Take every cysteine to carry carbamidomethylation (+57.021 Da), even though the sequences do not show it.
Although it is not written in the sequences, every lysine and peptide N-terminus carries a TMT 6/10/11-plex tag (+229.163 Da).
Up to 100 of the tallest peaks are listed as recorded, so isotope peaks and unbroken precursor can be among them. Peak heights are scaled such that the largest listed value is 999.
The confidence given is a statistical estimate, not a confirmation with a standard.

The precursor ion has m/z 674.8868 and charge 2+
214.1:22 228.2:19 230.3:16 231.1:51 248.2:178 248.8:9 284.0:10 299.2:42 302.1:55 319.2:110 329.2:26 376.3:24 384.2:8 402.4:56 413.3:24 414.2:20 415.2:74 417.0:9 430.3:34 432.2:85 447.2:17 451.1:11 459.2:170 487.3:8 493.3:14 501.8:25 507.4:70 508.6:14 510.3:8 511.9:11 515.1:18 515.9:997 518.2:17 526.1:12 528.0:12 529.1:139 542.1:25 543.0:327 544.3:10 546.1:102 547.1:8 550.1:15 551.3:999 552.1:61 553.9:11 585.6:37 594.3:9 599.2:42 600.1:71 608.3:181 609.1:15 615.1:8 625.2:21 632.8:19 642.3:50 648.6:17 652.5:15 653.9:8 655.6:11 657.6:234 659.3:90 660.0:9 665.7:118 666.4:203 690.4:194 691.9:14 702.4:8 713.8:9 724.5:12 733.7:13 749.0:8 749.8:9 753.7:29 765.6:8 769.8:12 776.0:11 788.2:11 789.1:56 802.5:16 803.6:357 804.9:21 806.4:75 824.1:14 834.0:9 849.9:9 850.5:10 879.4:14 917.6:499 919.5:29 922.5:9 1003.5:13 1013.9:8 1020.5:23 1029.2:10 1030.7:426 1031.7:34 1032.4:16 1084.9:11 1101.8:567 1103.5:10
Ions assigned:
mz,ion
248.2,y2
319.2,y3
432.2,y4
546.1,y5
659.3,y6
806.4,y7
919.5,y8
1020.5,y9
329.2,b1
430.3,b2
690.4,b4
803.6,b5
917.6,b6
1030.7,b7
1101.8,b8
231.1,y2-NH3
302.1,y3-NH3
415.2,y4-NH3
642.3,y6-NH3
413.3,b2-NH3
402.4,a2
665.7,precursor-H2O^2+
547.1,y5 isotope
1031.7,b7 isotope
Candidate: VTLFLNLAND 0.99
Elemental formula: C59[13C]4H102N13[15N]O18; Error: -0.8 ppm; Bond coverage: 8 of 9; From protein: Vacuolar proton pump subunit B (PAPYR_10012, A0ABQ8U8N5); Protein positions: 214-223; Organism: Paratrimastix pyriformis

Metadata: Sample: Paratrimastix pyriformis. Sample conditions: material: cells; tmt channels: differential centrifugation subcellular fractions (LOPIT). Protein digestion was performed with trypsin. Instrument: Orbitrap Fusion, CID. The fragment scans are low resolution (about ±0.5 m/z).